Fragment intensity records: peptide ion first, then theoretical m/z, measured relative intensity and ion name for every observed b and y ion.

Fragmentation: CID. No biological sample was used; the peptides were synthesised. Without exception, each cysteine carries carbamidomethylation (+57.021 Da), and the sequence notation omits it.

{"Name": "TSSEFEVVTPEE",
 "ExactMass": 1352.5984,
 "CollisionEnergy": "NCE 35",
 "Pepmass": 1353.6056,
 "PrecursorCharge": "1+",
 "mass_to_charge": [475.20, 552.23, 574.27, 673.34, 681.27, 780.34, 802.38, 879.41, 949.45, 980.46, 1077.51, 1078.49, 1165.53, 1206.55, 1252.56],
 "h": [11, 1, 8, 12, 3, 20, 3, 49, 2, 100, 4, 1, 1, 13, 2],
 "ann": ["y4", "b5", "y5", "y6", "b6", "b7", "y7", "b8", "y8", "b9", "b10", "y9", "y10", "b11", "y11"]}

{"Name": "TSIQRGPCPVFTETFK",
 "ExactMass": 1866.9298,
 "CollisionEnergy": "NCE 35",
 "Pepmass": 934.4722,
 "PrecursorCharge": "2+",
 "mass_to_charge": [294.18, 395.23, 430.23, 450.72, 484.76, 524.27, 564.77, 586.33, 613.30, 622.32, 625.32, 641.81, 643.35, 672.84, 719.86, 737.36, 740.40, 772.39, 783.89, 787.89, 840.43, 861.42, 871.46, 883.95, 900.44, 968.51, 997.49, 1096.56, 1225.59, 1243.63, 1282.61, 1344.67, 1438.71, 1473.72, 1574.76, 1721.83],
 "h": [12, 25, 8, 4, 8, 21, 8, 29, 12, 12, 38, 8, 21, 12, 25, 21, 12, 54, 25, 38, 38, 46, 29, 29, 79, 46, 17, 100, 21, 75, 46, 25, 12, 62, 33, 33],
 "ann": ["y2", "y3", "b4", "b8 2+", "y8 2+", "y4", "y9 2+", "b5", "y10 2+", "b11 2+", "y5", "y11 2+", "b6", "b12 2+", "y12 2+", "b13 2+", "b7", "y6", "y13 2+", "b14 2+", "y14 2+", "b15 2+", "y7", "y15 2+", "b8", "y8", "b9", "b10", "y10", "b11", "y11", "b12", "y12", "b13", "b14", "b15"]}

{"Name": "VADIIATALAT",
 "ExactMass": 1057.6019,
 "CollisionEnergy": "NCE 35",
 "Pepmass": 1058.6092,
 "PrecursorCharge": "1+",
 "mass_to_charge": [583.34, 684.39, 755.43, 868.51, 939.55],
 "h": [3, 2, 26, 59, 100],
 "ann": ["b6", "b7", "b8", "b9", "b10"]}

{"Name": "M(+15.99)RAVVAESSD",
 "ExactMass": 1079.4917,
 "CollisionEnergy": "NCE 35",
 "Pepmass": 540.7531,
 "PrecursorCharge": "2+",
 "mass_to_charge": [221.08, 304.14, 308.11, 375.18, 387.20, 430.72, 437.15, 467.24, 474.25, 508.19, 573.32, 607.26, 644.35, 706.33, 773.40, 777.36, 860.43, 947.46],
 "h": [19, 3, 37, 3, 25, 18, 21, 2, 52, 44, 59, 20, 42, 2, 100, 3, 44, 3],
 "ann": ["y2", "b2", "y3", "b3", "b7 2+", "b8 2+", "y4", "y9 2+", "b4", "y5", "b5", "y6", "b6", "y7", "b7", "y8", "b8", "b9"]}

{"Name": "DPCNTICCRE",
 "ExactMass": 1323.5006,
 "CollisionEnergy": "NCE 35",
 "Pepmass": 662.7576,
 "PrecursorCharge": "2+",
 "mass_to_charge": [213.09, 304.16, 373.12, 464.19, 487.16, 556.72, 588.21, 589.23, 605.24, 624.22, 701.29, 737.31, 838.35, 861.32, 952.40, 1021.35, 1112.43, 1177.45],
 "h": [2, 7, 13, 24, 10, 32, 25, 29, 37, 100, 27, 41, 33, 11, 33, 5, 10, 2],
 "ann": ["b2", "y2", "b3", "y3", "b4", "y8 2+", "b5", "b9 2+", "y9 2+", "y4", "b6", "y5", "y6", "b7", "y7", "b8", "y8", "b9"]}

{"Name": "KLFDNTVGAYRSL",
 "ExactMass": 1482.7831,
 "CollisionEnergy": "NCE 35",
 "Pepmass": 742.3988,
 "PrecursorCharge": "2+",
 "mass_to_charge": [219.13, 242.19, 375.24, 383.22, 389.25, 438.23, 473.75, 504.28, 538.30, 555.28, 609.34, 618.32, 621.81, 633.34, 666.36, 676.85, 678.35, 719.37, 765.43, 818.44, 866.47, 875.46, 946.50, 980.52, 1095.54, 1109.56, 1242.61, 1355.70],
 "h": [1, 4, 7, 1, 7, 1, 1, 52, 24, 3, 11, 3, 3, 34, 74, 29, 6, 12, 30, 18, 21, 3, 10, 100, 24, 8, 49, 25],
 "ann": ["y2", "b2", "y3", "y7 2+", "b3", "b8 2+", "b9 2+", "b4", "y4", "b10 2+", "y5", "b5", "y11 2+", "b11 2+", "y6", "b12 2+", "y12 2+", "b6", "y7", "b7", "y8", "b8", "b9", "y9", "y10", "b10", "y11", "y12"]}

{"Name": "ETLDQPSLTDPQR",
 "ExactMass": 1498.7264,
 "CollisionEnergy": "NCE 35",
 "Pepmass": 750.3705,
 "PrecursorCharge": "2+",
 "mass_to_charge": [400.23, 459.21, 515.26, 521.27, 587.27, 616.30, 635.33, 729.39, 816.42, 884.44, 913.47, 985.48, 1041.53, 1100.51, 1156.56, 1325.62],
 "h": [21, 4, 15, 2, 15, 17, 7, 4, 5, 4, 100, 4, 9, 11, 6, 1],
 "ann": ["y3", "b4", "y4", "y9 2+", "b5", "y5", "y11 2+", "y6", "y7", "b8", "y8", "b9", "y9", "b10", "y10", "b12"]}

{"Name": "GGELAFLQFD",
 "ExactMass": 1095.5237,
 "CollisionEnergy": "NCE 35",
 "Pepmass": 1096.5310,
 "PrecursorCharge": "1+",
 "mass_to_charge": [409.17, 428.21, 522.26, 575.28, 669.32, 688.37, 740.36, 816.43, 853.45, 963.49, 982.49],
 "h": [1, 2, 4, 18, 12, 47, 4, 54, 4, 100, 1],
 "ann": ["y3", "b5", "y4", "b6", "y5", "b7", "y6", "b8", "y7", "b9", "y8"]}

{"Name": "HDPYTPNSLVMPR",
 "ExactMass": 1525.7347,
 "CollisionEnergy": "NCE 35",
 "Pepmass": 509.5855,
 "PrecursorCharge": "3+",
 "mass_to_charge": [251.64, 253.09, 272.17, 307.63, 308.19, 351.70, 403.21, 413.18, 456.70, 457.25, 502.28, 513.21, 562.77, 589.31, 614.26, 615.36, 628.29, 637.83, 676.82, 702.40, 816.44, 825.35, 912.38, 913.49, 1025.47],
 "h": [4, 5, 12, 4, 4, 4, 52, 5, 14, 54, 100, 2, 71, 4, 39, 27, 20, 4, 2, 7, 2, 7, 7, 7, 4],
 "ann": ["y4 2+", "b2", "y2", "b5 2+", "y5 2+", "y6 2+", "y3", "b7 2+", "b8 2+", "y8 2+", "y4", "b4", "b10 2+", "y10 2+", "b5", "y5", "b11 2+", "y11 2+", "b12 2+", "y6", "y7", "b7", "b8", "y8", "b9"]}

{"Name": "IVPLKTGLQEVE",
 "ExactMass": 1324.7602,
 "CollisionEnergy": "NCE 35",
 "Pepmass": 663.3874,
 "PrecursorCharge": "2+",
 "mass_to_charge": [557.31, 589.86, 775.38, 1113.61],
 "h": [100, 3, 1, 8],
 "ann": ["y10 2+", "b11 2+", "y7", "y10"]}

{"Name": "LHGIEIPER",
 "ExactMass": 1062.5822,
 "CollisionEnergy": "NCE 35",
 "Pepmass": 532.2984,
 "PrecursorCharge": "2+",
 "mass_to_charge": [175.12, 251.15, 308.17, 401.21, 421.26, 475.76, 514.30, 550.30, 643.34, 663.38, 756.43, 813.45, 889.48],
 "h": [2, 48, 8, 12, 7, 36, 15, 6, 19, 9, 6, 100, 3],
 "ann": ["y1", "b2", "b3", "y3", "b4", "y8 2+", "y4", "b5", "y5", "b6", "y6", "y7", "b8"]}

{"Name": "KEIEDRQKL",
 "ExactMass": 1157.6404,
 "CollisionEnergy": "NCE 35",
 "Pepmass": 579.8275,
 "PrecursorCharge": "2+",
 "mass_to_charge": [250.64, 258.14, 260.20, 308.15, 371.23, 386.20, 388.26, 394.72, 450.23, 451.26, 514.28, 515.78, 544.36, 615.30, 659.38, 771.40, 788.43, 899.46, 901.51, 1030.55],
 "h": [1, 4, 6, 3, 13, 3, 1, 1, 6, 6, 100, 42, 54, 18, 22, 12, 28, 16, 37, 22],
 "ann": ["b4 2+", "b2", "y2", "b5 2+", "b3", "b6 2+", "y3", "y6 2+", "b7 2+", "y7 2+", "b8 2+", "y8 2+", "y4", "b5", "y5", "b6", "y6", "b7", "y7", "y8"]}

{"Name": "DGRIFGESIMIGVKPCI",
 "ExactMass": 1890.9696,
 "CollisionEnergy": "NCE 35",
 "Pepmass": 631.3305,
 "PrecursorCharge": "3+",
 "mass_to_charge": [292.13, 389.19, 393.73, 431.71, 442.24, 459.25, 488.25, 515.79, 517.28, 553.77, 559.31, 589.31, 610.31, 616.35, 638.82, 673.37, 688.36, 725.88, 752.40, 775.37, 786.45, 800.93, 862.41, 880.94, 888.98, 917.49, 975.49, 1106.53, 1219.61, 1375.70],
 "h": [1, 15, 10, 2, 1, 7, 10, 1, 26, 42, 2, 3, 45, 33, 11, 100, 36, 1, 26, 5, 27, 2, 4, 34, 1, 9, 15, 17, 1, 3],
 "ann": ["y2", "y3", "y7 2+", "b8 2+", "b4", "y8 2+", "b9 2+", "y9 2+", "y4", "b10 2+", "y10 2+", "b5", "b11 2+", "y5", "b12 2+", "y6", "b13 2+", "y13 2+", "b14 2+", "b7", "y7", "b15 2+", "b8", "b16 2+", "y16 2+", "y8", "b9", "b10", "b11", "b13"]}